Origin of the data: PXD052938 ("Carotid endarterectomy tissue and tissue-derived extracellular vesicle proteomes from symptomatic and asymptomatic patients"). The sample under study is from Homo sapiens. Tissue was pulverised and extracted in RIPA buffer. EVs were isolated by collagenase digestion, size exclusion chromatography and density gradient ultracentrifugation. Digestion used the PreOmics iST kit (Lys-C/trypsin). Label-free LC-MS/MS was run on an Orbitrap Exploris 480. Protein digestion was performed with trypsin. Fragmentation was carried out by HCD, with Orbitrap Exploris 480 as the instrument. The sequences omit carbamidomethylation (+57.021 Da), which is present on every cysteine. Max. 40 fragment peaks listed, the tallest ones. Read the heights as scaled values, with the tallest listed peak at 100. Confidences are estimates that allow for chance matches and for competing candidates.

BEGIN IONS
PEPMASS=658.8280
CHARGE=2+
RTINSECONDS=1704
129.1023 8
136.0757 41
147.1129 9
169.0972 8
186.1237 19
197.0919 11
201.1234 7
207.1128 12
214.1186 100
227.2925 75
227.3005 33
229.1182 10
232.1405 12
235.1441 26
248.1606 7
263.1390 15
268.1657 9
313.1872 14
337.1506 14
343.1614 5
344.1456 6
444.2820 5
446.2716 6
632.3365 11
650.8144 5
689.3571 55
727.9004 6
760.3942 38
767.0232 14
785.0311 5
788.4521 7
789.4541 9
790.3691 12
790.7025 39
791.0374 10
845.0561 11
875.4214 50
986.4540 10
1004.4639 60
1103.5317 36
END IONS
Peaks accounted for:
* 232.1405 = y2
* 446.2716 = y4
* 632.3365 = y6
* 689.3571 = y7
* 760.3942 = y8
* 875.4214 = y9
* 1004.4639 = y10
* 1103.5317 = y11
* 214.1186 = b2
* 313.1872 = b3
* 986.4540 = y10-H2O
* 197.0919 = b2-NH3
* 186.1237 = a2
* 201.1234 = internal VE-CO
* 229.1182 = internal VE
* 343.1614 = internal NVE
* 344.1456 = internal VED
Rank 1: VNVEDAGGETLGR (confidence 99%)
Error: +3.5 ppm | Backbone bonds with an ion: 8 of 12 | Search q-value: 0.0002 | Neutral mass: 1315.641 Da